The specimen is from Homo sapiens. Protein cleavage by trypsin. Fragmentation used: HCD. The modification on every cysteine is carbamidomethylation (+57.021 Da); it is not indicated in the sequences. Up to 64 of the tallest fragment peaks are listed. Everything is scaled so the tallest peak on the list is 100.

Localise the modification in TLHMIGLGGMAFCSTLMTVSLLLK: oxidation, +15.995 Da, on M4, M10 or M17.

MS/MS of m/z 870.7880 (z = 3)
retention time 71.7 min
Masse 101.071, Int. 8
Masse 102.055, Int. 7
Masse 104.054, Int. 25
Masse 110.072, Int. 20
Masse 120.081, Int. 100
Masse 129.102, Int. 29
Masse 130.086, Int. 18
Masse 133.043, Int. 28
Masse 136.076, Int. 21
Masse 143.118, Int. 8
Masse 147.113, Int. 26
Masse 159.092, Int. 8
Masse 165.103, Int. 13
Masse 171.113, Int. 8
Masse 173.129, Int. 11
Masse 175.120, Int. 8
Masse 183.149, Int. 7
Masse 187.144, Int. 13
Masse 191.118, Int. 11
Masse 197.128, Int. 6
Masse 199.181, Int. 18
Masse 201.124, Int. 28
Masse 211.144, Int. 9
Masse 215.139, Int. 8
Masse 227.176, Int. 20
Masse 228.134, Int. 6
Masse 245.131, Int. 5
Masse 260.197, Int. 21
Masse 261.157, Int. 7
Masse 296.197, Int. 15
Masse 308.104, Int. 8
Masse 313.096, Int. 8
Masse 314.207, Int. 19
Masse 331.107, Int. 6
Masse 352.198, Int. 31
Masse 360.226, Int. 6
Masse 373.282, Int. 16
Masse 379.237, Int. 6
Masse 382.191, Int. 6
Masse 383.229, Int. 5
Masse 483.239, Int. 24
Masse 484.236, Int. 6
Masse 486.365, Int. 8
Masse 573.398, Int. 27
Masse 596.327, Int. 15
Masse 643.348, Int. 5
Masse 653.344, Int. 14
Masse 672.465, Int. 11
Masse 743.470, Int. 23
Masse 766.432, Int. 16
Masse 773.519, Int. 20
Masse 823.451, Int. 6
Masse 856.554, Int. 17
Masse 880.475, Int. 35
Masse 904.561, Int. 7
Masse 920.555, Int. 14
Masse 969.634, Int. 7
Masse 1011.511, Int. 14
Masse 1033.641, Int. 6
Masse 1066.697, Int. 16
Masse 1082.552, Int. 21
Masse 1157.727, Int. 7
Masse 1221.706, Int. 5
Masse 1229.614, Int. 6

Site assignment: M17 (TLHMIGLGGMAFCSTLM(ox)TVSLLLK). Checked against y8+ at 920.555, b10+ at 1011.511 and b11+ at 1082.552: M17 fits, no fit for M10. M17 fits b4+ at 483.239, b9+ at 880.475 and b11+ at 1082.552; the alternative, M4, fails to.

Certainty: confident, 99%
Peak annotations:
y1+ +K: 147.113
y2+ +L: 260.197
y3+ +L: 373.282
y3++: 187.144
y4+ +L: 486.365
y5+ +S: 573.398
y6+ +V: 672.465
y7+ +T: 773.519
y8+ +M(ox): 920.555
y9+ +L: 1033.641
y11+ +ST: 1221.706
b2+ +TL: 215.139
b3+ +H: 352.198
b4+ +M: 483.239
b5+ +I: 596.327
b6+ +G: 653.344
b7+ +L: 766.432
b8+ +G: 823.451
b9+ +G: 880.475
b10+ +M: 1011.511
b11+ +A: 1082.552
b12+ +F: 1229.614
y1-H2O+: 129.102
y1-NH3+: 130.086
b2-H2O+: 197.128
int(IG-CO): 143.118
int(IG): 171.113
int(TV-CO): 173.129
int(TV): 201.124
int(GLG): 228.134
int(MI): 245.131
int(LHM): 382.191
immonium M: 104.054
immonium H: 110.072
immonium F: 120.081
immonium C(cam): 133.043
Probably mixed in: LLSLMDPLLPLSVLSK/2 at m/z 870.02, with b2+ 227.176, b3+ 314.207, y7+ 743.470, y8+ 856.554, y9+ 969.634